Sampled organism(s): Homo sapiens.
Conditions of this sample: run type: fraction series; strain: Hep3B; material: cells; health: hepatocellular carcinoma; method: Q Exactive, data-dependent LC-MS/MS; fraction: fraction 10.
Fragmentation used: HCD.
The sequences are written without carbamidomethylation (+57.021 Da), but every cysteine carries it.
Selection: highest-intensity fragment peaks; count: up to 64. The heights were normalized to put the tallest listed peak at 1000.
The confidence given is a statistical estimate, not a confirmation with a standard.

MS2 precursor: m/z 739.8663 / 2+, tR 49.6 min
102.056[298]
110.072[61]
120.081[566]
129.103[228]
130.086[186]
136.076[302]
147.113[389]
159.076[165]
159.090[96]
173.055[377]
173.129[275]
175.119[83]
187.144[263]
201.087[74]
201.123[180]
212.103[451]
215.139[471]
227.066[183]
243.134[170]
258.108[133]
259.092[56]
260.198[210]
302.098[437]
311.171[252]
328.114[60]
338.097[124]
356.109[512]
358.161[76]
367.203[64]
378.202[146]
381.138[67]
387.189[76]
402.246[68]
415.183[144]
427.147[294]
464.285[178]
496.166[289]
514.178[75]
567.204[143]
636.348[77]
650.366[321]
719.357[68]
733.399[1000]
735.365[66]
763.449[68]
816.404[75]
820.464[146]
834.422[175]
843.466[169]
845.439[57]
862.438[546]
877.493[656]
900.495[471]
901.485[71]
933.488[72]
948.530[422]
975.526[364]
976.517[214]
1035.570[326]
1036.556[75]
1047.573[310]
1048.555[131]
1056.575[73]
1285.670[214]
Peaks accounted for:
m/z 102.06: imm(E)
m/z 120.08: imm(F)
m/z 129.10: y1-H2O+
m/z 130.09: y1-NH3+
m/z 147.11: y1+
m/z 159.09: imm(W)
m/z 227.07: b2-NH3+
m/z 260.20: y2+
m/z 356.11: b3-NH3+
m/z 427.15: b4-NH3+
m/z 464.29: y4+
m/z 514.18: b5-NH3+
m/z 650.37: y5+
m/z 763.45: y6+
m/z 820.46: y7+
m/z 877.49: y8+
m/z 948.53: y9+
m/z 1035.57: y10+
Proposed peptide: QDEASAGGIWGFIK, 99%
Modifications: none; Elemental formula: C67H99N17O21; Calculated mass: 1477.7201 Da; Precursor error: -1.4 ppm; Backbone bonds with an ion: 9 of 13; Source protein: Protein PRRC1 (PRRC1, Q96M27); Residues: 205-218; Protein's organism: Homo sapiens; Measured neutral mass: 1477.718 Da; Order taken from the database: Q1-A4, G11-F12
Apparently also in the isolation window: TLYVEEVVPNVIEPSFGLGR (3+), giving y1+ 175.12, b2+ 215.14, b3+ 378.20, y4+ 402.25, y6+ 636.35, y7+ 733.40, b7+ 834.42, y8+ 862.44, b8+ 933.49, y9+ 975.53